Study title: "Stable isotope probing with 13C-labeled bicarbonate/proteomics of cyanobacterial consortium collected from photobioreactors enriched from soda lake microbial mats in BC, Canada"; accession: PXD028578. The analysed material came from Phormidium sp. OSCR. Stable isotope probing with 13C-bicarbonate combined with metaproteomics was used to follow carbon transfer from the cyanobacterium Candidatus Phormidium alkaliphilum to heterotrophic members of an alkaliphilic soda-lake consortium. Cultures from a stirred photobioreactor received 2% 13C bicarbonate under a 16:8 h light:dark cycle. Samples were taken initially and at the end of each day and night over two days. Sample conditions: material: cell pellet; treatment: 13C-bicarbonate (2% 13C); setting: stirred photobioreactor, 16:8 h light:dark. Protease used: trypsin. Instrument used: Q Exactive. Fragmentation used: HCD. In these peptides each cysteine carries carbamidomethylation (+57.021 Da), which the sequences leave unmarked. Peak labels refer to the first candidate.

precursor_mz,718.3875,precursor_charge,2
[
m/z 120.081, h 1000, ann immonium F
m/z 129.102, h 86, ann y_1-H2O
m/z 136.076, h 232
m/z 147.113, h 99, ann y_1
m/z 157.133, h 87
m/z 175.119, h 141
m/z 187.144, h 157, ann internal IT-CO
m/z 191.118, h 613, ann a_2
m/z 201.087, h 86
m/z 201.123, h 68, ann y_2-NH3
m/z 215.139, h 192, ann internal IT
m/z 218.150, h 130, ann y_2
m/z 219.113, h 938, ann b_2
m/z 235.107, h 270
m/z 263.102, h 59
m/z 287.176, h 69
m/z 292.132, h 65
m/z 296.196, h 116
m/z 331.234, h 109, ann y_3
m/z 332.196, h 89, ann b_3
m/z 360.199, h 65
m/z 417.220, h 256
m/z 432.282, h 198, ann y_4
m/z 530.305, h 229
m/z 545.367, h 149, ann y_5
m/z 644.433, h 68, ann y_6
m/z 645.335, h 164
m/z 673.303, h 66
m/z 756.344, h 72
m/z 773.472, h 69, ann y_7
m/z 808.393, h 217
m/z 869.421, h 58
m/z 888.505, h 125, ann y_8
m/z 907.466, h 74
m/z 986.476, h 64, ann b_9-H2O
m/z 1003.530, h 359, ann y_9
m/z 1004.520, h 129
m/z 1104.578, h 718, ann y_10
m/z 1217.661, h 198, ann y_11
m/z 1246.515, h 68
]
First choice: FAITDDEVLTLAK [almost certain]
Mods: none | Molecular formula: C65H106N14O22 | Calculated mass: 1434.7606 Da | Precursor mass error: -0.1 ppm | Intensity explained: 68% | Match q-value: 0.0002 | Neutral mass: 1434.760 Da